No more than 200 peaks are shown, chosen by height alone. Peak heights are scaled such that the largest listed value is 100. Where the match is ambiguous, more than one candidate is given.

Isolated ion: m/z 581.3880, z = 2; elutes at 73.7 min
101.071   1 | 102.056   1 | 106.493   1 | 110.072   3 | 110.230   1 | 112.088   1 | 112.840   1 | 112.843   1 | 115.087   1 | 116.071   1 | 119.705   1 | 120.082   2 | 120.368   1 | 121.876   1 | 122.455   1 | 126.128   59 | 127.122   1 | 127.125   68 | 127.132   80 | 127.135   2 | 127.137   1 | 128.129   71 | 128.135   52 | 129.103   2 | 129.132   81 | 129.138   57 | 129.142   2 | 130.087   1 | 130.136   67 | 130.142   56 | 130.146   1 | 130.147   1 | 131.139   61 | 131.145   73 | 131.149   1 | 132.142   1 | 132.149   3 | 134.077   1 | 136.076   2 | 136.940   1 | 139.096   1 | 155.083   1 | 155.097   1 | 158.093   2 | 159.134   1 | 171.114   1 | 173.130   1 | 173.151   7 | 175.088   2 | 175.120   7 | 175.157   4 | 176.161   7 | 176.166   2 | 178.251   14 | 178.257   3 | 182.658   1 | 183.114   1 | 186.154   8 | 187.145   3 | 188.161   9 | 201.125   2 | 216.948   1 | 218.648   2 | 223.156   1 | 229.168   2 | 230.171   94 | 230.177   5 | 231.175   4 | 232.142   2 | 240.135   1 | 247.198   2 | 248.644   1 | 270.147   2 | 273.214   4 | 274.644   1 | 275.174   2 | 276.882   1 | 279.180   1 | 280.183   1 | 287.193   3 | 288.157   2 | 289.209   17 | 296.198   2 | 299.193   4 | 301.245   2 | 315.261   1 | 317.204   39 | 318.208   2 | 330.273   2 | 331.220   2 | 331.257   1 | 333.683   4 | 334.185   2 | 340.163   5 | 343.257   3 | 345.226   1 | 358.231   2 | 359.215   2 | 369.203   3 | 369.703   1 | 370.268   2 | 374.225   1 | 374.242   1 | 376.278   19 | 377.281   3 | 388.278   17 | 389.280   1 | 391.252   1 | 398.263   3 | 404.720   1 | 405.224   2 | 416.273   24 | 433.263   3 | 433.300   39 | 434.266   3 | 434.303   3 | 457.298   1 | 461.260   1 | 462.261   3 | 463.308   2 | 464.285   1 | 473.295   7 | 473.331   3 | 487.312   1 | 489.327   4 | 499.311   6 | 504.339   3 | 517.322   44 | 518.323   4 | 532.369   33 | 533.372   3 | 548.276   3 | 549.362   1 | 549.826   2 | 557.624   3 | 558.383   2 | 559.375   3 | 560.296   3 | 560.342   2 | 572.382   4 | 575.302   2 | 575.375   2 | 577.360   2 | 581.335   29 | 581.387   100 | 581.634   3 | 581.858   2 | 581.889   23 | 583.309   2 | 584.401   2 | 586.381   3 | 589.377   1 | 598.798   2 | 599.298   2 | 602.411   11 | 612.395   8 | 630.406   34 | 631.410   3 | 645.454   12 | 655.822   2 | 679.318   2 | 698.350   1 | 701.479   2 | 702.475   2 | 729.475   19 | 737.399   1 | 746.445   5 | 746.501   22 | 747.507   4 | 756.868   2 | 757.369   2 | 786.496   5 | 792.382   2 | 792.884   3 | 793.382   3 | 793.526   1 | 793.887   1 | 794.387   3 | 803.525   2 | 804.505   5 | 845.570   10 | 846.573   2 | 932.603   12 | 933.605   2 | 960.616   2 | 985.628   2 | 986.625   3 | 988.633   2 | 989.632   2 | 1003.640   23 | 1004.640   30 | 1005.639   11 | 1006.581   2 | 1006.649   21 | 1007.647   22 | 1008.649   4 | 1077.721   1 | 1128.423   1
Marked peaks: 126.128 -> tag reporter, 127.122 -> tag reporter, 127.125 -> tag reporter, 127.132 -> tag reporter, 127.135 -> tag reporter, 127.137 -> tag reporter, 128.129 -> tag reporter, 128.135 -> tag reporter, 129.132 -> tag reporter, 129.138 -> tag reporter, 129.142 -> tag reporter, 130.136 -> tag reporter, 130.142 -> tag reporter, 130.146 -> tag reporter, 130.147 -> tag reporter, 131.139 -> tag reporter, 131.145 -> tag reporter, 131.149 -> tag reporter, 132.142 -> tag reporter iso1, 132.149 -> tag reporter iso1, 173.130 -> int VT-CO, 183.114 -> int VT-H2O, 201.125 -> int VT, 230.171 -> intact tag, 231.175 -> intact tag iso1, 289.209 -> a1, 317.204 -> b1, 318.208 -> b1 iso1, 376.278 -> y1, 377.281 -> y1 iso1, 388.278 -> a2, 389.280 -> a2 iso1, 398.263 -> b2-H2O, 416.273 -> b2, 433.300 -> y2, 434.303 -> y2 iso1, 489.327 -> a3, 499.311 -> b3-H2O, 517.322 -> b3, 518.323 -> b3 iso1, 532.369 -> y3, 533.372 -> y3 iso1, 572.382 -> prec-H2O(2+), 581.387 -> prec(2+), 581.889 -> prec(2+) iso1, 602.411 -> a4, 612.395 -> b4-H2O, 630.406 -> b4, 631.410 -> b4 iso1, 645.454 -> y4, 701.479 -> a5, 729.475 -> b5, 746.501 -> y5, 747.507 -> y5 iso1, 786.496 -> b6, 845.570 -> y6, 846.573 -> y6 iso1
Putative peptide: [TMT6plex]-SVTIVGK[TMT6plex]
Conf.: 99%
PTMs: a TMT 6/10/11-plex tag on the N-terminus and a TMT 6/10/11-plex tag on K7 | Precursor mass error: +6.9 ppm | Intensity explained: 75% | Cleavages seen: 6 of 6 | Source protein: NMT1/THI5 like domain protein (Dhaf_2659, B8FW73) | Protein positions: 225-231 | Species: Desulfitobacterium hafniense | Precursor neutral mass: 1160.761 Da

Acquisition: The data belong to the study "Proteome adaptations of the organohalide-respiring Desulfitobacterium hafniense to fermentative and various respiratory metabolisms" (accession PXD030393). Sample: Desulfitobacterium hafniense DCB-2. The sample: strain: DCB-2; material: cells; extract: OFF-Gel peptide fraction; fraction: 12. Protease: trypsin. Precursors were fragmented using HCD; instrument: Orbitrap Fusion Lumos.